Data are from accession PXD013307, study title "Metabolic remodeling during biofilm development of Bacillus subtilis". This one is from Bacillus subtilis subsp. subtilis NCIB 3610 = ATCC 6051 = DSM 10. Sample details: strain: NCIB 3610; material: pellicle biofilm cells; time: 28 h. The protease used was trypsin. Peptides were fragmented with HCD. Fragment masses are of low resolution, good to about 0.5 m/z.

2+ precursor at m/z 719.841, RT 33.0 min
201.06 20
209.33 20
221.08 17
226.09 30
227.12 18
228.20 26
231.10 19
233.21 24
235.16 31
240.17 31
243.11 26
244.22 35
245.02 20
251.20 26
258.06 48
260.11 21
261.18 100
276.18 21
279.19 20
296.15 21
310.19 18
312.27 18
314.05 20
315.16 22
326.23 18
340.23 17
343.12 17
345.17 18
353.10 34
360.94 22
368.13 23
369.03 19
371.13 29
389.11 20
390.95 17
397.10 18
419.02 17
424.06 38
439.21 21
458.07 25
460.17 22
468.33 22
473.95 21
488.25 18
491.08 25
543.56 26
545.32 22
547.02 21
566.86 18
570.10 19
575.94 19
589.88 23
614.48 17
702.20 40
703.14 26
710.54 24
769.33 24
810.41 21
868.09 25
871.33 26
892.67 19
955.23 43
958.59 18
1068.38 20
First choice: EQLLSSMEASESK
Chance of being right: 90%
Calculated mass: 1437.6657 Da
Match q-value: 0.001
Source protein: Magnesium transporter MgtE (mgtE, O34442)
Species: Bacillus subtilis
Peak assignments:
b_2-H2O	240.17
b_2	258.06
a_3	343.12
b_3-H2O	353.10
b_3	371.13
y_8	868.09
y_9	955.23
y_10	1068.38